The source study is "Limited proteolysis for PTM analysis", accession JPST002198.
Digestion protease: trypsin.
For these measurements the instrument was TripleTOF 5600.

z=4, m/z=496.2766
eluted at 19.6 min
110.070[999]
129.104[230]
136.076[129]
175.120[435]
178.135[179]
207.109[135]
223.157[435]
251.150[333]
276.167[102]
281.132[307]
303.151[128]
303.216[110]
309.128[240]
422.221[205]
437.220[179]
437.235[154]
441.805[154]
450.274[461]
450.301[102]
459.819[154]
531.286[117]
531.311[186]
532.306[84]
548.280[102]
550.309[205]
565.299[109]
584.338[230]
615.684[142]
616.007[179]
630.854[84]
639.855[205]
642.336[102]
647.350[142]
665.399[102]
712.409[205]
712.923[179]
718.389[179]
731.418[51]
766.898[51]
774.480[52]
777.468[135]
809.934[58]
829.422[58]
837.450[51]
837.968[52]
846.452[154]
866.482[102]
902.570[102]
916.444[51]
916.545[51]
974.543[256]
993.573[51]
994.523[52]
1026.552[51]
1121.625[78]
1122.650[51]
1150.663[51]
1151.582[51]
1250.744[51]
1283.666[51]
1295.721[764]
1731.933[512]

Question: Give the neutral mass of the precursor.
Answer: 1981.077 Da. Working: subtract the proton mass 1.00728 from the m/z, then multiply by 4.

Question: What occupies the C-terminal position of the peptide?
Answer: Arginine (R)

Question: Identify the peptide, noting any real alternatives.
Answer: HIGGGHKQAYRIVDFKR (0.99)

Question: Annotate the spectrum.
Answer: [(110.070, "immonium H"), (1295.721, "y(10)"), (1731.933, "y(15)"), (450.274, "y(3)"), (175.120, "y(1)"), (223.157, "a(2)"), (251.150, "b(2)"), (584.338, "y(9)++"), (422.221, "b(5)"), (639.855, "y(10)-NH3++"), (712.409, "y(11)++"), (615.684, "y(16)+++"), (647.350, "y(5)-NH3"), (777.468, "y(6)"), (136.076, "immonium Y"), (303.216, "y(2)"), (565.299, "y(4)"), (548.280, "y(4)-NH3"), (866.482, "y(15)++"), (837.968, "y(14)++"), (766.898, "b(14)++"), (916.545, "y(7)-NH3")]

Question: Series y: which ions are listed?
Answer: y1, y2, y3, y4, y6, y9, y10, y11, y14, y15 and y16.